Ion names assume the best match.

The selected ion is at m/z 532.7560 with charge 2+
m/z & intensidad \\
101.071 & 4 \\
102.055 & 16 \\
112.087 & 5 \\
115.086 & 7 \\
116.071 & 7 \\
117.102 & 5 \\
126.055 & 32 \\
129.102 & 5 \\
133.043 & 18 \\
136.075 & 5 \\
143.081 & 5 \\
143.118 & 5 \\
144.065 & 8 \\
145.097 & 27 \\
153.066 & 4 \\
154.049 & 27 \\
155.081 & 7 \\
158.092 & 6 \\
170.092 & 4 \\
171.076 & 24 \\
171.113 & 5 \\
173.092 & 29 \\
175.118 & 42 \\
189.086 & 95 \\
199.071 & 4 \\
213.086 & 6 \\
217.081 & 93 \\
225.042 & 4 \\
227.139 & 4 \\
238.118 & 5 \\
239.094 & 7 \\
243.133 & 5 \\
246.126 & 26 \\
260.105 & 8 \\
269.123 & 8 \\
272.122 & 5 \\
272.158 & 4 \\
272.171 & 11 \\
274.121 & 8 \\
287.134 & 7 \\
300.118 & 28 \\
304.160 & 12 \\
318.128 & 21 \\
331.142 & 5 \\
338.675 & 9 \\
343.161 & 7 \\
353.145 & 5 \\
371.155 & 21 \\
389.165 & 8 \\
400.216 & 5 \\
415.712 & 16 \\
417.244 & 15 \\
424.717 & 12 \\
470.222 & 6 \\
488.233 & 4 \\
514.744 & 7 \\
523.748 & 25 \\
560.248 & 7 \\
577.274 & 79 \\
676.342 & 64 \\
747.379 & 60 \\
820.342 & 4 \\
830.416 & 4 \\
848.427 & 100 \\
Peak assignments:
| m/z | ion |
|---|---|
| 175.118 | y1 |
| 304.160 | y2 |
| 417.244 | y3 |
| 577.274 | y4 |
| 676.342 | y5 |
| 338.675 | y5(2+) |
| 747.379 | y6 |
| 848.427 | y7 |
| 424.717 | y7(2+) |
| 217.081 | b2 |
| 318.128 | b3 |
| 389.165 | b4 |
| 488.233 | b5 |
| 158.092 | y1-NH3 |
| 287.134 | y2-NH3 |
| 400.216 | y3-NH3 |
| 560.248 | y4-NH3 |
| 830.416 | y7-H2O |
| 415.712 | y7-H2O(2+) |
| 199.071 | b2-H2O |
| 300.118 | b3-H2O |
| 371.155 | b4-H2O |
| 470.222 | b5-H2O |
| 189.086 | a2 |
| 523.748 | precursor-H2O(2+) |
| 143.118 | internal-AV-CO |
| 145.097 | internal-TA-CO |
| 155.081 | internal-TA-H2O |
| 171.113 | internal-AV |
| 173.092 | internal-TA |
| 243.133 | internal-LE |
| 246.126 | internal-C(cam)L-CO |
| 260.105 | internal-VC(cam) |
| 272.158 | internal-TAV |
| 274.121 | internal-C(cam)L |
| 331.142 | internal-AVC(cam) |
| 102.055 | immonium E |
| 112.087 | immonium R-NH3 |
| 133.043 | immonium C(cam) |
Top candidate: SETAVC(cam)LER
Certainty: very strong
Mods: carbamidomethylation on C6 | Calculated mass: 1063.4968 Da | Precursor error: +0.6 ppm | Cleavages seen: 7 of 8 | Species: Brugia malayi | Observed mass: 1063.497 Da | Order taken from the database: S1-E2

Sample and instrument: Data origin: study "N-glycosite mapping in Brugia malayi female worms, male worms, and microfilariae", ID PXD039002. Source species: Brugia malayi. Conditions of this sample: material: whole worms; time: adult male; treatment: PNGase F deglycosylation in 18O water; extract: total tryptic peptides (no enrichment). The proteins were cleaved with trypsin. Acquisition was done on Q Exactive.